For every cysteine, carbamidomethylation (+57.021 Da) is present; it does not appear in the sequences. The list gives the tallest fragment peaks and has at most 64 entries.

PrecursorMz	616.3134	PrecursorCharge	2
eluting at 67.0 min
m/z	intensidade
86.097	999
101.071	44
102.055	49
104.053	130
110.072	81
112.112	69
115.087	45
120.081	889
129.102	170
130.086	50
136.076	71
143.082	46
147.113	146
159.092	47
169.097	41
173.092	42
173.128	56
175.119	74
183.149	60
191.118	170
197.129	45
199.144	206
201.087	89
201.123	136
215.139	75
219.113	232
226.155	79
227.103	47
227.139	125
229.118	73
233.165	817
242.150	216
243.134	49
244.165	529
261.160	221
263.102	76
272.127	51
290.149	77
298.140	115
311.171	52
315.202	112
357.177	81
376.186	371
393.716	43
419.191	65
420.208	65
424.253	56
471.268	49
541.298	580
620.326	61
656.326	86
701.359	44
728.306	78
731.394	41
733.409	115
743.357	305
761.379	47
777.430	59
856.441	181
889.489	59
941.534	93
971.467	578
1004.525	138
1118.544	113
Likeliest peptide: LFDLSN(+0.98)PEAPK (confidence 0.99)
Calculated mass: 1230.6132 Da
Precursor mass error: -0.8 ppm
Backbone bonds with an ion: 9 of 10
Peak labels: 86.097 immonium L/I, 102.055 immonium E, 120.081 immonium F, 129.102 y(1)-H2O, 130.086 y(1)-NH3, 147.113 y(1), 169.097 internal-AP, 173.092 internal-EA-CO, 173.128 internal-LS-CO, 201.087 internal-EA, 201.123 internal-LS, 226.155 y(2)-H2O, 227.103 internal-PE, 227.139 y(2)-NH3, 229.118 internal-DL, 233.165 a(2), 244.165 y(2), 261.160 b(2), 263.102 internal-FD, 298.140 internal-PEA, 315.202 y(3), 376.186 b(3), 420.208 y(8)-NH3^2+, 541.298 y(5), 656.326 y(6), 743.357 y(7), 856.441 y(8), 971.467 y(9), 1118.544 y(10)

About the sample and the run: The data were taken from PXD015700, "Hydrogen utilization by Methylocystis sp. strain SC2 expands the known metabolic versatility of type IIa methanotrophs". Sample from Methylocystis hydrogenophila. Sample conditions: strain: SC2; material: cells. The sample was digested using trypsin. Instrument = Q Exactive.